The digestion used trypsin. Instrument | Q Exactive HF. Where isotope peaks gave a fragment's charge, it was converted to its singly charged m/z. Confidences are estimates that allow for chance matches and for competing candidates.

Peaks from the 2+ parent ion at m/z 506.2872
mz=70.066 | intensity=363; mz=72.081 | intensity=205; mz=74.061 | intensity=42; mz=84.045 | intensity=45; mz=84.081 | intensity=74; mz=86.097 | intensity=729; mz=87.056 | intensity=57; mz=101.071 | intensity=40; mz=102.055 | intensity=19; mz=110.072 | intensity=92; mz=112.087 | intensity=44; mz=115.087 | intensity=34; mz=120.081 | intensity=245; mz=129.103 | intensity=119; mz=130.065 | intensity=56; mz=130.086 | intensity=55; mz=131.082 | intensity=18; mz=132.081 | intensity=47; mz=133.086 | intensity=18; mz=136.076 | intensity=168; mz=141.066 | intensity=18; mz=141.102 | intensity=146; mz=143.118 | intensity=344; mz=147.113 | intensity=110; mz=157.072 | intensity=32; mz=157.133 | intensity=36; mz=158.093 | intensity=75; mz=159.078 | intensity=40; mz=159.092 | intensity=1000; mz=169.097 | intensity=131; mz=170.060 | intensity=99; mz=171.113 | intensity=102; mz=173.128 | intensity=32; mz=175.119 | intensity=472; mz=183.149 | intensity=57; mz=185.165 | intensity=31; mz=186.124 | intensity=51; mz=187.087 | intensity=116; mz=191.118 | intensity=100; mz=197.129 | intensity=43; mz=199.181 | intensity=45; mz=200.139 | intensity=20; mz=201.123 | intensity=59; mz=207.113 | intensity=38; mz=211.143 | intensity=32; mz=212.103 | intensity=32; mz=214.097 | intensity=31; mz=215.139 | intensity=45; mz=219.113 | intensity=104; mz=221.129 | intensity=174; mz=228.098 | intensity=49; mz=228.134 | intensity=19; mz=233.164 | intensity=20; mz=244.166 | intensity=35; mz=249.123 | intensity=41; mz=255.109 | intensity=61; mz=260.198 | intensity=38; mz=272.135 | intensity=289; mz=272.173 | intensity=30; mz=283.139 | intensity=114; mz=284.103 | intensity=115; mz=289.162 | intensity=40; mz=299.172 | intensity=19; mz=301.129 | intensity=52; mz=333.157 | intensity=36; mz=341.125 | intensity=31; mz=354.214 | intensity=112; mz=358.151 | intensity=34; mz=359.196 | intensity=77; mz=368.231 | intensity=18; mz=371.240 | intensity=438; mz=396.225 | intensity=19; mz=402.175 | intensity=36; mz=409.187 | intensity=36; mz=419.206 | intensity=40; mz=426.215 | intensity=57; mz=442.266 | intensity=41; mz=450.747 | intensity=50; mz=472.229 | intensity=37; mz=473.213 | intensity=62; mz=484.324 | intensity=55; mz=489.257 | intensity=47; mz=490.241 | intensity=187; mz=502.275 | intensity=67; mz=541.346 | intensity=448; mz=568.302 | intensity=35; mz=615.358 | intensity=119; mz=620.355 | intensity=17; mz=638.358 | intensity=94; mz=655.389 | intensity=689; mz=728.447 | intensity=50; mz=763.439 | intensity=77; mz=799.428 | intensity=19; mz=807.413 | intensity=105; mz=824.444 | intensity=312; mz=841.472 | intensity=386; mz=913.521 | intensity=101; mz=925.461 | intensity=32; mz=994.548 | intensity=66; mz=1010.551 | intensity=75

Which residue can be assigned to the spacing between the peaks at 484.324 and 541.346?
Gap of 57.022 observed, consistent with residue mass 57.021 for glycine (G).

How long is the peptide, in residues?
A total of 9 residues.

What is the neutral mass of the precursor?
Result 1010.560 Da; calc: (m/z − 1.00728) × 2.

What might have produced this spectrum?
GLWNGLPVR (fairly high)

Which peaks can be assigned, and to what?
mz,ion
159.092,imm(W)
86.097,imm(L/I)
655.389,y6
175.119,y1
541.346,y5
371.240,y3
841.472,y7
70.066,imm(P)
143.118,a2
824.444,y7-NH3
72.081,imm(V)
354.214,y3-NH3
171.113,b2
638.358,y6-NH3
158.093,y1-NH3
183.149,internal LP-CO
87.056,imm(N)
484.324,y4
301.129,internal WN
112.087,imm(R-NH3)
197.129,internal PV
358.151,internal WNG
211.143,internal LP

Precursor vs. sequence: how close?
Taking 506.2904 as the calculated m/z, the error equals -6.2 ppm.

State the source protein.
Mitochondrial phosphate carrier protein (SMACR_05179, A0A8S8ZTU2), residues 333 to 341.

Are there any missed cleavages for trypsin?
Zero.

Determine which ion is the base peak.
The signal at m/z 159.092 corresponds to imm(W), namely the immonium ion of tryptophan.